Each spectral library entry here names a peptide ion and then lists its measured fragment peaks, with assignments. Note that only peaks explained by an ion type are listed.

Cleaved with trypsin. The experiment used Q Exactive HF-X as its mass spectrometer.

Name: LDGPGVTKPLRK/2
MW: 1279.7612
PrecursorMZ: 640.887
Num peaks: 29
127.09 4 GP-CO internal
129.10 38 y1-H2O
130.09 5 y1-NH3
147.11 13 y1
155.08 6 GP internal
201.12 6 a2
212.10 6 GPG internal
229.12 8 b2
230.15 4 TK internal
254.15 4 PGV internal
286.14 5 b3
311.17 5 GPGV internal
327.13 5 DGPG internal
498.32 28 y9^2
511.29 8 a6
513.35 40 y4
517.83 10 y10-H2O^2
526.83 100 y10^2
539.28 7 b6
567.84 8 b11^2
575.34 4 y11-H2O^2
584.35 22 y11^2
631.88 22 precursor-H2O^2
742.49 68 y6
841.56 8 y7
898.58 15 y8
995.64 6 y9
1052.66 9 y10
1167.68 6 y11
Match probability: 99%

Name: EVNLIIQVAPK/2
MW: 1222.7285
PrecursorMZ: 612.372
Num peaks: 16
101.07 13 immonium Q
102.06 23 a1
129.10 98 y1-H2O
130.09 44 y1-NH3
147.11 100 y1
201.12 71 a2
211.11 18 b2-H2O
229.12 23 b2
244.16 38 y2
315.20 17 y3
325.15 52 b3-H2O
343.16 20 b3
542.33 17 y5
655.41 43 y6
768.50 29 y7
995.62 15 y9
Match probability: 99%

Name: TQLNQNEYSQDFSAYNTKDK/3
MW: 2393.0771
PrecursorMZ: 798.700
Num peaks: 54
101.07 15 immonium Q
102.06 4 immonium E
120.08 23 immonium F
129.10 19 y1-H2O
130.09 5 y1-NH3
136.08 37 immonium Y
147.11 7 y1
202.12 6 a2
212.10 10 b2-H2O
216.10 11 SQ internal
226.08 7 NE-H2O internal
228.13 5 LN internal
230.11 100 b2
235.11 4 FS internal
243.11 12 NQ internal
244.09 14 NE internal
262.14 10 y2
331.12 9 SQD internal
343.20 15 b3
356.19 7 QLN internal
390.23 8 y3
407.15 5 NEY internal
457.24 4 b4
463.73 4 y8^2
486.19 6 NQNE internal
491.28 10 y4
494.19 5 NEYS internal
537.27 5 y9^2
585.30 5 b5
605.33 19 y5
702.33 7 y12^2
768.39 25 y6
775.34 4 y13-NH3^2
783.86 7 y13^2
811.36 5 b7-NH3
828.39 10 b7
839.43 20 y7
848.38 4 y14^2
905.40 10 y15^2
926.46 38 y8
960.42 6 y16-H2O^2
960.92 12 y16-NH3^2
969.42 4 y16^2
974.42 5 b8-NH3
1017.94 7 y17-NH3^2
1026.45 12 y17^2
1073.53 25 y9
1082.99 20 y18^2
1188.55 25 y10
1299.58 4 y11-NH3
1316.61 10 y11
1386.62 4 y12-NH3
1403.64 21 y12
1566.71 10 y13
Match probability: 99%